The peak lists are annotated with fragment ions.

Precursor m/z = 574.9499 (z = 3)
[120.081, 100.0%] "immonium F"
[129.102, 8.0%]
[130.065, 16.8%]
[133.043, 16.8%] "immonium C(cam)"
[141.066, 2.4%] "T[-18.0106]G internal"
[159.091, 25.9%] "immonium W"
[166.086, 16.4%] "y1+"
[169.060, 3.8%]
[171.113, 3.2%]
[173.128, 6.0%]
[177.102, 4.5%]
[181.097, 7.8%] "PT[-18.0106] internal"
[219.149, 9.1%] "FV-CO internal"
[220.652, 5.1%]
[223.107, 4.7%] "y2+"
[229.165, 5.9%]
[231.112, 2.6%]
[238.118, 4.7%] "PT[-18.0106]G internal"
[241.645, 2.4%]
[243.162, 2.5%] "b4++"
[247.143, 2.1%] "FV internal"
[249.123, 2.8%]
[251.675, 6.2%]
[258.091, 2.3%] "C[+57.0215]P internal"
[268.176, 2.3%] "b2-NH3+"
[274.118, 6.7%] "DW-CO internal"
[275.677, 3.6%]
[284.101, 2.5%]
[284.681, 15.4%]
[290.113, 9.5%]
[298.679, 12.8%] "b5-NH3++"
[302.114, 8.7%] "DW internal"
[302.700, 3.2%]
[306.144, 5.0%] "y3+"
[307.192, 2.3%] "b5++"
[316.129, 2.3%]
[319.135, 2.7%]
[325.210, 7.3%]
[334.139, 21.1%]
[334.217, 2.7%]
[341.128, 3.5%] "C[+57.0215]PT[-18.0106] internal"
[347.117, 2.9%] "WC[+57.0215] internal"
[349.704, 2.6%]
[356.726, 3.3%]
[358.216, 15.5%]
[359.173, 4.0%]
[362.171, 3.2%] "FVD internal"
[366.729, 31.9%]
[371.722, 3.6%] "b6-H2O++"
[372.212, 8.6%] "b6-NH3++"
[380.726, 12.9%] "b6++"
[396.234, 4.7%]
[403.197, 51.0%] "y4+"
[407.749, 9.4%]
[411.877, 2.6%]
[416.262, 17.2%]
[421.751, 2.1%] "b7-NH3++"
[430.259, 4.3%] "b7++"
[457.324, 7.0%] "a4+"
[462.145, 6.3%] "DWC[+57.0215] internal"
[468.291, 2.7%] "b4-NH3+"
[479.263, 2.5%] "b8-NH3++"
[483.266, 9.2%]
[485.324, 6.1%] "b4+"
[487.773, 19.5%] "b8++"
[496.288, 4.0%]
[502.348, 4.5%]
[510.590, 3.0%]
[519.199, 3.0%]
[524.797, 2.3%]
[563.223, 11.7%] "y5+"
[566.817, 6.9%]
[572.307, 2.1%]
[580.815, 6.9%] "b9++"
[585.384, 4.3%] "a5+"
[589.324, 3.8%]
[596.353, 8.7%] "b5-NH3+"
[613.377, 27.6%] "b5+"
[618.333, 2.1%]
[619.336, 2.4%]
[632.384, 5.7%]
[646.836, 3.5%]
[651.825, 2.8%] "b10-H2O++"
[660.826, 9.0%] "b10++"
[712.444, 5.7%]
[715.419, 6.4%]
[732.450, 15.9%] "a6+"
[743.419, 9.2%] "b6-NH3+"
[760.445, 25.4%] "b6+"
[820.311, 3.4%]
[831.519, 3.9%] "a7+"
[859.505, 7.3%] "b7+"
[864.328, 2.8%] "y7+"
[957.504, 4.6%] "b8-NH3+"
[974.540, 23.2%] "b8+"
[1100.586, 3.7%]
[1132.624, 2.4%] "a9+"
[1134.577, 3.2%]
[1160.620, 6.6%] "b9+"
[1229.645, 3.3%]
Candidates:
1) KRSIQFVDWC[+57.0215]PT[-18.0106]GF (prob. 90%)
PTMs: carbamidomethylation on C10 and dehydration on T12; Molecular formula: C80H115N21O20S; Theoretical neutral mass: 1721.8348 Da; Precursor error: -4.0 ppm; Intensity explained: 64%; Cleavages seen: 10 of 13; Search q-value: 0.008

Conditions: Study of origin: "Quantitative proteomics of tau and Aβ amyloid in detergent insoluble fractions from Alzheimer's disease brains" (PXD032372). Organism(s): Homo sapiens. Conditions of this sample: material: frontal cortex; clinical group: Alzheimer's disease. The enzyme used for digestion was Lys-N. Run on Orbitrap Eclipse, fragmented with HCD.